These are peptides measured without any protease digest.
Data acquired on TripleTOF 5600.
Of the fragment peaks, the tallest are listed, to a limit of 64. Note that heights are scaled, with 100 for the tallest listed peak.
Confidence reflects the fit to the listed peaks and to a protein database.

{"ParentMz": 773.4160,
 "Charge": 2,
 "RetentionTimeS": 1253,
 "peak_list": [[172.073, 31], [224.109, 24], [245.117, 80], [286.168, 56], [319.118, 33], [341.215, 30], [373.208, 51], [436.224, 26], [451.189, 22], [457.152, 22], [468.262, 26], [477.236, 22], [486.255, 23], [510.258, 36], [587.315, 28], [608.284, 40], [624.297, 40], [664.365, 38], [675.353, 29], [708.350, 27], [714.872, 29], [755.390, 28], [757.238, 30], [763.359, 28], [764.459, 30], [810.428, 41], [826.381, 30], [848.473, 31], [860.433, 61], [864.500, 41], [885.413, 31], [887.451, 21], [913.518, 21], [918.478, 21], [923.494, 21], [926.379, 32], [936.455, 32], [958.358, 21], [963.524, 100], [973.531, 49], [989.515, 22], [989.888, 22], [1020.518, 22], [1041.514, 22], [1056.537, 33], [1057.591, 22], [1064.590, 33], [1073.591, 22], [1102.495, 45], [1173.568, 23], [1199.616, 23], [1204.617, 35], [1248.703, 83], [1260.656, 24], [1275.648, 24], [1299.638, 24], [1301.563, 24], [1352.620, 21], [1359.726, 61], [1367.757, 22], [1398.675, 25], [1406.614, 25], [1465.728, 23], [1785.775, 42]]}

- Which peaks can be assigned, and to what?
  m/z 963.524: y9
m/z 1248.703: y12
m/z 1359.726: y13-H2O
m/z 286.168: y3
m/z 373.208: y4
m/z 864.500: y8
m/z 810.428: b8
m/z 510.258: y5
m/z 1064.590: y10
m/z 341.215: int(VQI)
m/z 714.872: b14 2+
m/z 587.315: b11 2+
m/z 1260.656: b12
m/z 923.494: b9

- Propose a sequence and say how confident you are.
  1. APEPSTVQILHSPAV (0.99)

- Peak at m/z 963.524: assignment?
  It is y9 at m/z 963.524: the last 9 residues (VQILHSPAV), charge 1+.

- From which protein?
  B-cell receptor CD22 (CD22, P20273), residues 330 to 344.